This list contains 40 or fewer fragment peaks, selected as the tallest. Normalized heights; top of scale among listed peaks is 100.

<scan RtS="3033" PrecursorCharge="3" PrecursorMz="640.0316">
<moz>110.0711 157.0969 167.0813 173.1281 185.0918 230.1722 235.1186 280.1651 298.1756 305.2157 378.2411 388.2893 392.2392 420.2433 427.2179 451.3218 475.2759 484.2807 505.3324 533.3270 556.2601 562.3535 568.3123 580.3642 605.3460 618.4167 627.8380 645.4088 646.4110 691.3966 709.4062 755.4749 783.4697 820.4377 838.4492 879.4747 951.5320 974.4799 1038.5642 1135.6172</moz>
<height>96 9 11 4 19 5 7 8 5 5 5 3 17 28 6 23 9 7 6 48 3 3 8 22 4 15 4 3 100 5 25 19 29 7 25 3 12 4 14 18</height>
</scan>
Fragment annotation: 451.3218: y1 +K(tmtpro); 580.3642: y2 +E; 709.4062: y3 +E; 838.4492: y4 +E; 951.5320: y5 +L; 1038.5642: y6 +S; 1135.6172: y7 +P; 568.3123: y7^2; 420.2433: b1 +(tmtpro)-D; 533.3270: b2 +L; 646.4110: b3 +L; 783.4697: b4 +H; 392.2392: b4^2; 484.2807: b6^2 +PS; 605.3460: b8^2 +LE; 562.3535: y2-H2O; 691.3966: y3-H2O; 820.4377: y4-H2O; 627.8380: y8-H2O^2; 475.2759: b6-H2O^2; 505.3324: a2; 618.4167: a3; 755.4749: a4; 157.0969: int(PS-CO); 167.0813: int(PS-H2O); 185.0918: int(PS); 235.1186: int(HP); 280.1651: int(PSL-H2O); 298.1756: int(PSL); 427.2179: int(PSLE); 556.2601: int(PSLEE); 110.0711: H immonium; 305.2157: whole tag
Peptide: (tmtpro)-DLLHPSLEEEK(tmtpro) (near certain, 99%)
Precursor mass error: +1.3 ppm | Share of listed intensity explained: 96% | Cleavages seen: 10 of 10 | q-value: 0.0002 | Protein match: Ribosomal protein eS27-like (RPS27L, Q71UM5) | Organism: Homo sapiens | Neutral mass: 1917.073 Da | Stretches of unproven order: none

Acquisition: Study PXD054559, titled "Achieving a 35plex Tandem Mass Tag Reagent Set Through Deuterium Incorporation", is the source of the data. This one is from Homo sapiens. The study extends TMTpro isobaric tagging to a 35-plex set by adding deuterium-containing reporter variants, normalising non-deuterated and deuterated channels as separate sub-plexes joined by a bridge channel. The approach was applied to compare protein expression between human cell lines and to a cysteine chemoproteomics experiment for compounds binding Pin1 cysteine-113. Sample details: material: cells. The protease used was trypsin. Fragmentation type: HCD.